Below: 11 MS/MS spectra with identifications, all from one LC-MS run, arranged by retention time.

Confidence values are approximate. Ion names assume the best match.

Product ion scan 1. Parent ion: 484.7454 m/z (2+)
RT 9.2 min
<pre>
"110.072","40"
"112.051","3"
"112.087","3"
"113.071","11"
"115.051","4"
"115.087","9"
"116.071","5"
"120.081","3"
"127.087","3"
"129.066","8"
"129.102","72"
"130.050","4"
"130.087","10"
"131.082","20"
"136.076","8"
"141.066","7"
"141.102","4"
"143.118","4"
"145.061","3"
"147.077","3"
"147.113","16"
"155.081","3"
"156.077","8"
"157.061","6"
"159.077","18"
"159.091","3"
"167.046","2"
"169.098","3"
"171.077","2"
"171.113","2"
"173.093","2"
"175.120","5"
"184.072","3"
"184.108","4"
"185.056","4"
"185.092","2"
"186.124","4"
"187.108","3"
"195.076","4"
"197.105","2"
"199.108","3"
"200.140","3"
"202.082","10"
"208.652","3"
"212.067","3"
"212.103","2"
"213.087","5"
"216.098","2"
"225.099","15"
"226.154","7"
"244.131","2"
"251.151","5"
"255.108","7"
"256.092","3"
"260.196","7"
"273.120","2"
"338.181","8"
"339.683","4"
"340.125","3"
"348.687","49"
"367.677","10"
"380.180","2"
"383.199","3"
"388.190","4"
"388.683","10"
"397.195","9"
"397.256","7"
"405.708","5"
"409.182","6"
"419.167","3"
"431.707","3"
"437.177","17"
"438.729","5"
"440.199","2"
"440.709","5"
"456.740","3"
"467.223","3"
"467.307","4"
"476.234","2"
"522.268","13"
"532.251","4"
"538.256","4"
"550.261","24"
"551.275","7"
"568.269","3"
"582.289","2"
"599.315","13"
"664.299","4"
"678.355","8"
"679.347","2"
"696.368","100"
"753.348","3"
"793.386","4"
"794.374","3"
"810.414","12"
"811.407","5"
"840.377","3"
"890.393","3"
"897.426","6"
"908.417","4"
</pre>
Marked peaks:
  147.11 y1+
  260.20 y2+
  397.26 y3+
  599.32 y5+
  696.37 y6+
  348.69 y6++
  810.41 y7+
  405.71 y7++
  159.08 b2+
  273.12 b3+
  129.10 y1-H2O+
  130.09 y1-NH3+
  582.29 y5-NH3+
  678.36 y6-H2O+
  679.35 y6-NH3+
  339.68 y6-H2O++
  793.39 y7-NH3+
  397.20 y7-NH3++
  440.71 y8-NH3++
  141.07 b2-H2O+
  255.11 b3-H2O+
  256.09 b3-NH3+
  131.08 a2+
  476.23 prec-NH3++
  184.07 int(SN-H2O)
  184.11 int(NP-CO)
  185.09 int(PD-CO)
  197.11 int(SH-CO)
  202.08 int(SN)
  212.10 int(NP)
  213.09 int(PD)
  225.10 int(SH)
  251.15 int(HL)
  338.18 int(SHL)
  340.13 int(DSH)
  437.18 int(PDSH)
  550.26 int(PDSHL)
  110.07 imm. H
Peptide: ASNPDSHLK
Reliability: secure

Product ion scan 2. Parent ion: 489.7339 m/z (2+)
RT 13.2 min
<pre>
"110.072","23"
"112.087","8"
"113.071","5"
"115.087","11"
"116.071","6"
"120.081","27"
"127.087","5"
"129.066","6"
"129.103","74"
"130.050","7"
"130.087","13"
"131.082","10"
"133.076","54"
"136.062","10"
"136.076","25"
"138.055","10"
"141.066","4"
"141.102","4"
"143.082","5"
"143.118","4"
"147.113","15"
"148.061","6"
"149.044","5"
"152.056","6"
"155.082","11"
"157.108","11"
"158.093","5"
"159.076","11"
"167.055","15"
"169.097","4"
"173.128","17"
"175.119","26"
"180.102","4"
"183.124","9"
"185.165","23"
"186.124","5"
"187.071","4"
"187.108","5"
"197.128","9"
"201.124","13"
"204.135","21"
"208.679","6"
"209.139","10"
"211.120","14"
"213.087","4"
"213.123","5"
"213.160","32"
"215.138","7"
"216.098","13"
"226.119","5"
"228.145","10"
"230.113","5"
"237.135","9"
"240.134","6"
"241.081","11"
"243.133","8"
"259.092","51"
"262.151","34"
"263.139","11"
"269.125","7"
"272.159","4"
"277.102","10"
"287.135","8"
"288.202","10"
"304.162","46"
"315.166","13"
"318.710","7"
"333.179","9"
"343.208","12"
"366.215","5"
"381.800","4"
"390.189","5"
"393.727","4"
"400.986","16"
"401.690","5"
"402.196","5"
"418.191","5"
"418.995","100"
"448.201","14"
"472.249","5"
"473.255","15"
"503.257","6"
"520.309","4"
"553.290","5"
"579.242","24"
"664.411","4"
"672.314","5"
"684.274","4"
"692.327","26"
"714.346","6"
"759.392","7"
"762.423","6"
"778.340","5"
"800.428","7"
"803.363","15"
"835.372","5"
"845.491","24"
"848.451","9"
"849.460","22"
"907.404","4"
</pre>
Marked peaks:
  147.11 y1+
  204.14 y2+
  333.18 y3+
  448.20 y4+
  579.24 y5+
  692.33 y6+
  907.40 y8+
  159.08 b2+
  287.14 b3+
  129.10 y1-H2O+
  130.09 y1-NH3+
  186.12 y2-H2O+
  187.11 y2-NH3+
  315.17 y3-H2O+
  803.36 y7-NH3+
  401.69 y7-H2O++
  141.07 b2-H2O+
  269.13 b3-H2O+
  131.08 a2+
  402.20 y7-H2O++ iso1
Peptide: ASQLMDEGK
Reliability: secure

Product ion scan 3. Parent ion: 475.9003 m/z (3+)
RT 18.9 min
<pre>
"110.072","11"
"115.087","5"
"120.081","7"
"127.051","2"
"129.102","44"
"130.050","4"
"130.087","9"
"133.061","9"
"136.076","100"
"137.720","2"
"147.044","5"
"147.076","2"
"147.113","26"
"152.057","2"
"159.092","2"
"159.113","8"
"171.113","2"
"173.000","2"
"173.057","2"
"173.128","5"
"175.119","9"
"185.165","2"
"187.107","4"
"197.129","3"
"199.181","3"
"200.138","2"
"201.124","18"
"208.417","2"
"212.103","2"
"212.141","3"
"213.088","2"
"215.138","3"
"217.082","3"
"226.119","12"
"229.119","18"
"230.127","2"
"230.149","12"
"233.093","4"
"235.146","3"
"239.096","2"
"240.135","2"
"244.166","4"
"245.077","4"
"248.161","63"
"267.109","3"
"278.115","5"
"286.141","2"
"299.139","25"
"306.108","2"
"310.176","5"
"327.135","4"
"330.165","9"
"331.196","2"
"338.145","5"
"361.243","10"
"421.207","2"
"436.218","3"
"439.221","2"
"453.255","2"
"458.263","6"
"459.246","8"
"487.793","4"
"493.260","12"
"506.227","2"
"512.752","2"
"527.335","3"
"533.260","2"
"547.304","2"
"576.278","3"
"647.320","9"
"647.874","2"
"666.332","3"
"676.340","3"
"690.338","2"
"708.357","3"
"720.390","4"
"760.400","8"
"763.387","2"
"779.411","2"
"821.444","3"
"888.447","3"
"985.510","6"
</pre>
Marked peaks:
  147.11 y1+
  310.18 y2+
  439.22 y3+
  576.28 y4+
  647.32 y5+
  760.40 y6+
  985.51 y8+
  493.26 y8++
  327.14 b2+
  129.10 y1-H2O+
  130.09 y1-NH3+
  147.08 y2-NH3++
  421.21 y3-H2O+
  436.22 y7-NH3++
  299.14 a2+
  338.15 int(AHE)
  676.34 int(PQIAHE)
  110.07 imm. H
  136.08 imm. Y
Peptide: YYNPQIAHEYK
Reliability: secure

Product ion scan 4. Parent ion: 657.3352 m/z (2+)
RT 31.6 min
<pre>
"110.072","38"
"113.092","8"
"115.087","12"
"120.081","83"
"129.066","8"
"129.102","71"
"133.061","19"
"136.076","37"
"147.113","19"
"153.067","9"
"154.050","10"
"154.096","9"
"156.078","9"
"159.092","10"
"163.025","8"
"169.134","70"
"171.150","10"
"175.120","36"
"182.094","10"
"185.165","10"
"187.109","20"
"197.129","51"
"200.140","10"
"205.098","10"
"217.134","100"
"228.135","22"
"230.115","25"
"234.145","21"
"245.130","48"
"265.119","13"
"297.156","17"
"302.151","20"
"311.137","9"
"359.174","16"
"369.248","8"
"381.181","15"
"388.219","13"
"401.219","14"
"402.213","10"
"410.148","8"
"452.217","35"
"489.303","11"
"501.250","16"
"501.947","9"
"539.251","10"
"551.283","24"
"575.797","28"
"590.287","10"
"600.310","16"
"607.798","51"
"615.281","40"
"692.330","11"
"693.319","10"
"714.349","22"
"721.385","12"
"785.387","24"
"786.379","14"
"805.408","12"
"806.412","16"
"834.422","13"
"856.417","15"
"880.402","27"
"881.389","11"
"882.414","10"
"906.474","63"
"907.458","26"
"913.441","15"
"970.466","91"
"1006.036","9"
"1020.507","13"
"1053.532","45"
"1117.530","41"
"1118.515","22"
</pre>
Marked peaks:
  147.11 y1+
  234.15 y2+
  381.18 y3+
  452.22 y4+
  615.28 y5+
  714.35 y6+
  785.39 y7+
  856.42 y8+
  913.44 y9+
  970.47 y10+
  1117.53 y11+
  607.80 y12++
  197.13 b2+
  401.22 b4+
  600.31 b7+
  129.10 y1-H2O+
  388.22 y4-CH4SO+
  551.28 y5-CH4SO+
  721.39 y7-CH4SO+
  906.47 y10-CH4SO+
  1053.53 y11-CH4SO+
  575.80 y12-CH4SO++
  169.13 a2+
  302.15 int(PFG)
  359.17 int(PFGG)
  120.08 imm. F
  136.08 imm. Y
Peptide: VPFGGAAVYAM[Oxidation]SK
Reliability: probable
Could also be: VPFGGAAVYSMSK (outside chance)

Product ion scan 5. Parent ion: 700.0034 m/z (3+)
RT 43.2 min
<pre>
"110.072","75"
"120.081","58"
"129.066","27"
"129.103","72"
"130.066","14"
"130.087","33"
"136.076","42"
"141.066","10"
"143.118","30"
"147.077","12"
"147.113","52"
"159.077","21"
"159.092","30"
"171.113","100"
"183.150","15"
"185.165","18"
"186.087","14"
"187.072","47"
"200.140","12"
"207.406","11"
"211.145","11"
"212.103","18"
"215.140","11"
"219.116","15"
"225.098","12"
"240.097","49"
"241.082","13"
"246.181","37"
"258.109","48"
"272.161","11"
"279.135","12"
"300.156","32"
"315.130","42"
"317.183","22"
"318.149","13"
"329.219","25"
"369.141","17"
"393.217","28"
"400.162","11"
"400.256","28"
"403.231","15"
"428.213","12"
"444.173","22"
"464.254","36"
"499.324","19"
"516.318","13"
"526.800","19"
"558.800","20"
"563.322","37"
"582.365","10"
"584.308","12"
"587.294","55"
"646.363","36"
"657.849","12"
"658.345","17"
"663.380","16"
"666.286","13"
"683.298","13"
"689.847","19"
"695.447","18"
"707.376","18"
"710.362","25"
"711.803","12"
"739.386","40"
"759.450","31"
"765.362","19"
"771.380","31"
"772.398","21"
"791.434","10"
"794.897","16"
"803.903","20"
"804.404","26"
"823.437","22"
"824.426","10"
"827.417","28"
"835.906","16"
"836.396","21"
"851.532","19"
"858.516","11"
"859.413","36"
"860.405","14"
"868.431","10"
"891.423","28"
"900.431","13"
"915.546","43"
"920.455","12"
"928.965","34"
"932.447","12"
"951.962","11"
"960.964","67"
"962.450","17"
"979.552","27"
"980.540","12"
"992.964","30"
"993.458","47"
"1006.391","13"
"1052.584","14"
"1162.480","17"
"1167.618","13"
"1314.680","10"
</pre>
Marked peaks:
  147.11 y1+
  246.18 y2+
  393.22 y3+
  464.25 y4+
  563.32 y5+
  710.36 y6+
  823.44 y7+
  558.80 y10++
  689.85 y12++
  771.38 y13++
  835.91 y14++
  992.96 y17++
  171.11 b2+
  300.16 b3+
  428.21 b4+
  129.10 y1-H2O+
  130.09 y1-NH3+
  329.22 y3-CH4SO+
  400.26 y4-CH4SO+
  499.32 y5-CH4SO+
  646.36 y6-CH4SO+
  858.52 y8-CH4SO+
  526.80 y10-CH4SO++
  1167.62 y11-CH4SO+
  1314.68 y12-CH4SO+
  657.85 y12-CH4SO++
  803.90 y14-CH4SO++
  891.42 y15-NH3++
  960.96 y17-CH4SO++
  143.12 a2+
  272.16 a3+
  315.13 int(GEQ)
  318.15 int(M[Oxidation]VA)
  400.16 int(FDH)
  444.17 int(GEQE)
  110.07 imm. H
  120.08 imm. F
  136.08 imm. Y
  658.35 y12-CH4SO++ iso1
  804.40 y14-CH4SO++ iso1
  993.46 y17++ iso1
Peptide: IGEQEYFDHGVLM[Oxidation]VAM[Oxidation]VK
Reliability: secure

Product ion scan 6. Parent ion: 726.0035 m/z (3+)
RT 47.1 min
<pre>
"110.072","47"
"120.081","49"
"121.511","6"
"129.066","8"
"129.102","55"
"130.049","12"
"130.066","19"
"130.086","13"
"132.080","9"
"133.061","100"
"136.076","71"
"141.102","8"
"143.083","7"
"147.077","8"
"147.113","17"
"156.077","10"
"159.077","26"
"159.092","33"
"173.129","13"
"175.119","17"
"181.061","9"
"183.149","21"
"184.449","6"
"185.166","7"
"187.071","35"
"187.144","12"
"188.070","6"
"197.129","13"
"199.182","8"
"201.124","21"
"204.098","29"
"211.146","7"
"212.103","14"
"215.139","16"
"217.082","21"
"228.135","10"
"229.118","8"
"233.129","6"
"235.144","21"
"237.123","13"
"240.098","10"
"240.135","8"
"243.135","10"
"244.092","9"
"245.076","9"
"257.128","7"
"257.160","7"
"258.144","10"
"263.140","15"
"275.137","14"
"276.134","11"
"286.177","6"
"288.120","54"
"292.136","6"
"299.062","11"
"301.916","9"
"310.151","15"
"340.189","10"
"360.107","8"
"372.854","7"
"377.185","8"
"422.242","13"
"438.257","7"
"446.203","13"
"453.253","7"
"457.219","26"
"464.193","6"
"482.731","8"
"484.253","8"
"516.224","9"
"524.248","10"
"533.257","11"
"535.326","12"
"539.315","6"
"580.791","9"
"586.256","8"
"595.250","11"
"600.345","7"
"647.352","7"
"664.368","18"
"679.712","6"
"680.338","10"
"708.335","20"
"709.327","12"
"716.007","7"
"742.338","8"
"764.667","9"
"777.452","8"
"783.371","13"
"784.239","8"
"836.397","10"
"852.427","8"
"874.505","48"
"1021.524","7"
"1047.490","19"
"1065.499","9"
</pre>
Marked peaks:
  147.11 y1+
  422.24 y3+
  535.33 y4+
  664.37 y5+
  777.45 y6+
  874.51 y7+
  159.08 b2+
  288.12 b3+
  129.10 y1-H2O+
  130.09 y1-NH3+
  257.16 y2-H2O+
  258.14 y2-NH3+
  340.19 int(PIE)
  120.08 imm. F
  136.08 imm. Y
Peptide: TGEIDM[Oxidation]TYNNM[Oxidation]PIELFQK
Reliability: secure

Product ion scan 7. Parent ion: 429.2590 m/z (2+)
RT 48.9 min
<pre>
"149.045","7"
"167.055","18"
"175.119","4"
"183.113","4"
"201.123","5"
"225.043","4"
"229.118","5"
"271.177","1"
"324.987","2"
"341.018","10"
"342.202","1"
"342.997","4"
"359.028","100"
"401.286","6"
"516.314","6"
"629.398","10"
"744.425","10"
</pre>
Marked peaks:
  175.12 y1+
  401.29 y3+
  516.31 y4+
  629.40 y5+
  744.43 y6+
  229.12 b2+
  342.20 b3+
  271.18 y2-NH3+
  201.12 a2+
Peptide: LDLDLLR
Reliability: secure

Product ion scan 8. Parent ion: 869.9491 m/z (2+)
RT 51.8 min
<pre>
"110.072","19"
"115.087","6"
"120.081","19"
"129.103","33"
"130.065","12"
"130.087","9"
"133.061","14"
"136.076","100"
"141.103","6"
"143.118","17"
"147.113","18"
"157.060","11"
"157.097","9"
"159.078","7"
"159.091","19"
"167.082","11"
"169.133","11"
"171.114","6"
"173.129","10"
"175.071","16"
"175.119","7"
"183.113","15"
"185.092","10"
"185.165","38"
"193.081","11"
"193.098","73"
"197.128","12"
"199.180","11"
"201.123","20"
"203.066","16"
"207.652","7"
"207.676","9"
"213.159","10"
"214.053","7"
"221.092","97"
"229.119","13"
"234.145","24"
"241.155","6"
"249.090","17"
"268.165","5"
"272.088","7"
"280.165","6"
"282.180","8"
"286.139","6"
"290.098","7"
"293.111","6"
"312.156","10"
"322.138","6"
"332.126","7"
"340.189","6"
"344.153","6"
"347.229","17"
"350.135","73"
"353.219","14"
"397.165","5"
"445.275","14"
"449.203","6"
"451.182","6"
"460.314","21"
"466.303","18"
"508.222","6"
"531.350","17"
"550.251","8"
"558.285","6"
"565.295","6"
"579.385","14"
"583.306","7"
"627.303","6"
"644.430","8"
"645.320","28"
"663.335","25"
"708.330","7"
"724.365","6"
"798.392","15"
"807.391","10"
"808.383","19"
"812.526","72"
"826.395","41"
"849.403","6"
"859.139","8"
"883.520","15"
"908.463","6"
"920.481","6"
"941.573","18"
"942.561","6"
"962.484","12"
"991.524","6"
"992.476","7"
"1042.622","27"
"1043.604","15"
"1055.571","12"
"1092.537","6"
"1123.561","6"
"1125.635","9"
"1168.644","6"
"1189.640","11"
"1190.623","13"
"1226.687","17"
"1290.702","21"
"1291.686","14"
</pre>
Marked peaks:
  147.11 y1+
  234.15 y2+
  347.23 y3+
  460.31 y4+
  531.35 y5+
  644.43 y6+
  812.53 y8+
  941.57 y9+
  1042.62 y10+
  1189.64 y11+
  1290.70 y12+
  221.09 b2+
  350.14 b3+
  449.20 b4+
  550.25 b5+
  129.10 y1-H2O+
  130.09 y1-NH3+
  332.13 b3-H2O+
  193.10 a2+
  322.14 a3+
  173.13 int(VT-CO)
  183.11 int(VT-H2O)
  201.12 int(VT)
  229.12 int(EV)
  249.09 int(TM[Oxidation])
  282.18 int(PAL)
  293.11 int(YE)
  353.22 int(PALA)
  466.30 int(PALAL)
  579.39 int(PALALL)
  136.08 imm. Y
Peptide: GYEVTM[Oxidation]TEPALALLSK
Reliability: secure
Probable second peptide in the scan: GDLGVEIGDPELVGIQK (2+), giving b3+ 286.14, y4+ 445.28, y8+ 883.52, y10+ 1055.57

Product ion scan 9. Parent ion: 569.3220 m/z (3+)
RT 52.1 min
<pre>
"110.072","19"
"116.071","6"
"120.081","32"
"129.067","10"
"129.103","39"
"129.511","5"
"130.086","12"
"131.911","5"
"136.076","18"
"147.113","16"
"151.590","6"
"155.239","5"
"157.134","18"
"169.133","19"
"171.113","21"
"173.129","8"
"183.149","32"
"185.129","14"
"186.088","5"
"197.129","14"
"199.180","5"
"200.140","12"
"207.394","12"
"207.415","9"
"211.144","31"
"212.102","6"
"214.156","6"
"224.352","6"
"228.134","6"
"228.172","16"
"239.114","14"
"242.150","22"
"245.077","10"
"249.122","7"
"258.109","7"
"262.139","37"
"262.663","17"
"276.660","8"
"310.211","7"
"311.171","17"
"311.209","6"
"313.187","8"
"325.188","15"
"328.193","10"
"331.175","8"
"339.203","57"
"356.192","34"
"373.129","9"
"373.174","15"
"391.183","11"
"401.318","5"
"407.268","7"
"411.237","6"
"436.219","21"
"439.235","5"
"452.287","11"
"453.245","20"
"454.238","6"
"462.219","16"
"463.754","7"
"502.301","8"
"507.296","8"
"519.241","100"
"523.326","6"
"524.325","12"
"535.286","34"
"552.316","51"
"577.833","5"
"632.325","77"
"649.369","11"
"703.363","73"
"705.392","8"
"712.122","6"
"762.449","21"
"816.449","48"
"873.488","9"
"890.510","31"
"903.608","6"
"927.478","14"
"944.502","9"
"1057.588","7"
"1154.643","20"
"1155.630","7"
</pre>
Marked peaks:
  147.11 y1+
  262.14 y2+
  391.18 y3+
  462.22 y4+
  519.24 y5+
  632.33 y6+
  703.36 y7+
  816.45 y8+
  944.50 y9+
  1057.59 y10+
  1154.64 y11+
  171.11 b2+
  242.15 b3+
  356.19 b4+
  453.25 b5+
  552.32 b6+
  649.37 b7+
  762.45 b8+
  890.51 b9+
  129.10 y1-H2O+
  130.09 y1-NH3+
  373.17 y3-H2O+
  927.48 y9-NH3+
  463.75 y9-H2O++
  436.22 b5-NH3+
  535.29 b6-NH3+
  873.49 b9-NH3+
  214.16 a3+
  129.07 int(GA)
  157.13 int(LA-CO)
  169.13 int(PV-CO)
  183.15 int(PL-CO)
  185.13 int(LA)
  186.09 int(AN)
  197.13 int(PV)
  211.14 int(PL)
  212.10 int(NP)
  245.08 int(ED)
  258.11 int(GAE)
  310.21 int(VPL)
  311.17 int(NPV)
  313.19 int(QLA)
  339.20 int(PLQ)
  407.27 int(PVPL)
  452.29 int(PLQL)
  523.33 int(PLQLA)
Peptide: LGANPVPLQLAIGAEDK
Reliability: secure

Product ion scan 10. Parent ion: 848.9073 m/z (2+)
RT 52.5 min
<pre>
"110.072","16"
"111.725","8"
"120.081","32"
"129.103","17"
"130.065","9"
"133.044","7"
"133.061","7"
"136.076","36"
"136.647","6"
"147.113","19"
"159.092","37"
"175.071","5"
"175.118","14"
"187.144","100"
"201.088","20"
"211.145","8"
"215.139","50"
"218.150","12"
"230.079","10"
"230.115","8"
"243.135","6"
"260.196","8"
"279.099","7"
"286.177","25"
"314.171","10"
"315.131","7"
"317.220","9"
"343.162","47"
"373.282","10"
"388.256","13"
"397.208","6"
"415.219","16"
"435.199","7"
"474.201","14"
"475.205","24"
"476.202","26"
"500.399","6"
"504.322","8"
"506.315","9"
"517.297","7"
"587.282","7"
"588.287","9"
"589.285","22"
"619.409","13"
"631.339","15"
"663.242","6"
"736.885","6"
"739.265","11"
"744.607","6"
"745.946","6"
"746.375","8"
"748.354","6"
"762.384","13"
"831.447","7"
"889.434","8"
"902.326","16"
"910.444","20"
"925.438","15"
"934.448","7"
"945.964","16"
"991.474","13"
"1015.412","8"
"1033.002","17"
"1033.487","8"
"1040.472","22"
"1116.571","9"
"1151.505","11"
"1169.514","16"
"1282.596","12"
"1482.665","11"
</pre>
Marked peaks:
  147.11 y1+
  218.15 y2+
  317.22 y3+
  388.26 y4+
  517.30 y5+
  631.34 y6+
  762.38 y7+
  925.44 y8+
  1040.47 y9+
  1169.51 y10+
  1282.60 y11+
  1482.67 y13+
  215.14 b2+
  286.18 b3+
  415.22 b4+
  129.10 y1-H2O+
  1151.51 y10-H2O+
  397.21 b4-H2O+
  187.14 a2+
  314.17 int(IAE)
  315.13 int(NEA)
  136.08 imm. Y
Peptide: TIAELEDYMNEAVAK
Reliability: secure

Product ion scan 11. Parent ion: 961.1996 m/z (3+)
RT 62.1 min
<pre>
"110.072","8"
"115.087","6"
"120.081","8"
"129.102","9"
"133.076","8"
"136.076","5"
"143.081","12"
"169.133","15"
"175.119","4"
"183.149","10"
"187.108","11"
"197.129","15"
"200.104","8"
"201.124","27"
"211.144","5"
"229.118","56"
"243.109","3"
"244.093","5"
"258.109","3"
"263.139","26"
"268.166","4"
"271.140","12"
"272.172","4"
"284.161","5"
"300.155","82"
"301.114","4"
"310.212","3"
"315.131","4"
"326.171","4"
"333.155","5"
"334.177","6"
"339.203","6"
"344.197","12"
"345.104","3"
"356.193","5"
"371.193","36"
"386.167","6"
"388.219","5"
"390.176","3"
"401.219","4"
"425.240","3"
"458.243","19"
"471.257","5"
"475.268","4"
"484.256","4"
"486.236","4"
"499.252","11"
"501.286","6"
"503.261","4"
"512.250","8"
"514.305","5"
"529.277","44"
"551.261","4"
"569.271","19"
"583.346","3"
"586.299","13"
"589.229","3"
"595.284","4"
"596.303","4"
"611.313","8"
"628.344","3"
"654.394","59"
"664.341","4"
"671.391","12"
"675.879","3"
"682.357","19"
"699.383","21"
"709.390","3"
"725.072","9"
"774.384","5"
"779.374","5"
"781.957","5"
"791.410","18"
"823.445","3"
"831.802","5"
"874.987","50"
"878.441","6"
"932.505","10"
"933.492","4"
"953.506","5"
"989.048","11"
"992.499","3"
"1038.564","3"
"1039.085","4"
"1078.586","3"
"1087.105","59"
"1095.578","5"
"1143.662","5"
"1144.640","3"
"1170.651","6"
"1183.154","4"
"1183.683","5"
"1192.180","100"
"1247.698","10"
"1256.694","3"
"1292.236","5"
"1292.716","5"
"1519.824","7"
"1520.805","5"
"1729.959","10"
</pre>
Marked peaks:
  175.12 y1+
  272.17 y2+
  654.39 y6+
  953.51 y9+
  675.88 y13++
  781.96 y15++
  874.99 y17++
  932.51 y18++
  989.05 y19++
  1087.11 y21++
  1192.18 y23++
  229.12 b2+
  300.16 b3+
  371.19 b4+
  499.25 b5+
  596.30 b6+
  709.39 b7+
  356.19 y3-NH3+
  1078.59 y21-NH3++
  1183.15 y23-H2O++
  1247.70 y24-NH3++
  201.12 a2+
  471.26 a5+
  115.09 int(AA-CO)
  143.08 int(AA)
  169.13 int(PV-CO)
  183.15 int(PI-CO)
  197.13 int(PV)
  200.10 int(AQ)
  211.14 int(PI)
  271.14 int(AAQ)
  310.21 int(IPV)
  339.20 int(QPI)
  425.24 int(PVLD)
Peptide: DLAAQPIPVLDGELVGALRPSDAPLTPR
Reliability: secure

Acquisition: Protein cleavage by trypsin. Mass spectrometer: Q Exactive. Fragmentation method: HCD.